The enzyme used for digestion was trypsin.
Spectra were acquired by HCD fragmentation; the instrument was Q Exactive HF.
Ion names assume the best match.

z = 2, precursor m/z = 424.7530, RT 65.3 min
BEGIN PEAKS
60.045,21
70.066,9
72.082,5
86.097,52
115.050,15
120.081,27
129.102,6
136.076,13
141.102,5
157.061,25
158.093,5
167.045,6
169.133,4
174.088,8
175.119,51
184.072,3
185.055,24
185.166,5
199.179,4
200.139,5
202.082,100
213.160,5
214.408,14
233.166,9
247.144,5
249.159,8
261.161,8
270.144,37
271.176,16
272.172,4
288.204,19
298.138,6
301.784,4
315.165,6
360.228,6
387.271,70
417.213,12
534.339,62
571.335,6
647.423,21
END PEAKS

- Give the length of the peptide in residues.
  The peptide is 7 residues long.

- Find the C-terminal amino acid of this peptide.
  Arginine [R].

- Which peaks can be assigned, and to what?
  175.119 [y1], 288.204 [y2], 387.271 [y3], 534.339 [y4], 647.423 [y5], 202.082 [b2], 315.165 [b3], 158.093 [y1-NH3], 271.176 [y2-NH3], 184.072 [b2-H2O], 185.055 [b2-NH3], 298.138 [b3-NH3], 60.045 [a1], 174.088 [a2], 185.166 [int VL-CO], 213.160 [int VL], 233.166 [int LF-CO], 247.144 [int FV], 261.161 [int LF], 360.228 [int LFV], 72.082 [immonium V], 86.097 [immonium L/I], 120.081 [immonium F]

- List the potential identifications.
  * SNLFVLR (prob. 0.99)

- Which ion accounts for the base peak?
  The peak at m/z 202.082 comes from b2, that is, the first 2 residues (SN), charge 1+.